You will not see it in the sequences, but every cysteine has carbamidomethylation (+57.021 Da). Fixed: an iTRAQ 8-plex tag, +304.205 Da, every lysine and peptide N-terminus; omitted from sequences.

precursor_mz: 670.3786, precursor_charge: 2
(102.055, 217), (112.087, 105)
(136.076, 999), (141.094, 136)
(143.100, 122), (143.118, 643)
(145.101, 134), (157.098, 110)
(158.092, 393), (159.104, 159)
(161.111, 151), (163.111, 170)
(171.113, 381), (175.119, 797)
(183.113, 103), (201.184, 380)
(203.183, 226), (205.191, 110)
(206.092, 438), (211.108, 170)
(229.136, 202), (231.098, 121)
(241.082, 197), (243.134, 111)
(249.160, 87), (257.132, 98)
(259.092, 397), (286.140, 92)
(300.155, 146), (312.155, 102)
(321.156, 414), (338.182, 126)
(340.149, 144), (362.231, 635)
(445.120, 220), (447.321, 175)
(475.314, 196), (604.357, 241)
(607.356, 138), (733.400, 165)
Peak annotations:
136.076	Imm-Y
175.119	y1
143.118	int. GI-CO
362.231	b1
321.156	y2-NH3
259.092	int. EE
158.092	y1-NH3
171.113	int. GI
604.357	b3
102.055	Imm-E
241.082	int. EE-H2O
475.314	b2
447.321	a2
733.400	b4
607.356	y5
338.182	y2
231.098	int. EE-CO
243.134	int. IE
157.098	int. VG
112.087	Imm-R-NH3
286.140	int. EVG
Call: GIEEVGIYR
Estimated confidence: 99%
Modified residues: only the fixed ones | Theoretical neutral mass: 1338.7450 Da | Precursor error: -1.8 ppm | Bonds covered: 6 of 8 | Protein match: Active breakpoint cluster region-related protein (Abr, A0A0G2JTR4) | Observed mass: 1338.743 Da

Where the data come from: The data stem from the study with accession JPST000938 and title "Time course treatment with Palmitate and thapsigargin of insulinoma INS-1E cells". Species of origin: Rattus rattus. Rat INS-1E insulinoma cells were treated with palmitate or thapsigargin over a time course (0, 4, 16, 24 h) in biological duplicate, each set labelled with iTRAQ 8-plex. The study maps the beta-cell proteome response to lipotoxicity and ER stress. Recorded for this sample: material: INS-1E insulinoma cells; strain: INS-1E. The digesting enzyme was trypsin. Instrument: LTQ Orbitrap Velos (fragmentation by HCD).